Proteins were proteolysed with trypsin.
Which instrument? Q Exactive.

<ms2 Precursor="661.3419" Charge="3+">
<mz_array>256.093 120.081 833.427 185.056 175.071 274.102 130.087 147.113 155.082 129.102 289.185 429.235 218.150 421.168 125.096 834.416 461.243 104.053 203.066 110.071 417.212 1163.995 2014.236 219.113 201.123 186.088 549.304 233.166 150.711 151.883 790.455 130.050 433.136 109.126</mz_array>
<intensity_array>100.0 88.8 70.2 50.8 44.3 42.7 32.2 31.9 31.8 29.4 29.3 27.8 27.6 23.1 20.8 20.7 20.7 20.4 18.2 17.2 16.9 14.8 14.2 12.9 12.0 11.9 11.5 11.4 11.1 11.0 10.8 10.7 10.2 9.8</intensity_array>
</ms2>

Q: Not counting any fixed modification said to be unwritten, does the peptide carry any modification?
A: Yep: oxidation on M15.

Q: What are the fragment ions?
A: 147.113 (y1 +K), 218.150 (y2 +A), 289.185 (y3 +A), 549.304 (y5 +M[+15.9949]I), 790.455 (y7 +QL), 461.243 (y8++ +M), 203.066 (b2 +DS), 274.102 (b3 +A), 421.168 (b4 +F), 129.102 (y1-H2O), 130.087 (y1-NH3), 201.123 (y2-NH3), 185.056 (b2-H2O), 256.093 (b3-H2O), 175.071 (a2), 186.088 (int NA), 219.113 (int AF), 104.053 (imm. M), 120.081 (imm. F)

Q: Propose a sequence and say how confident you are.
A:
1) DSAFLNASLAAMQLM[+15.9949]IAAK - 98%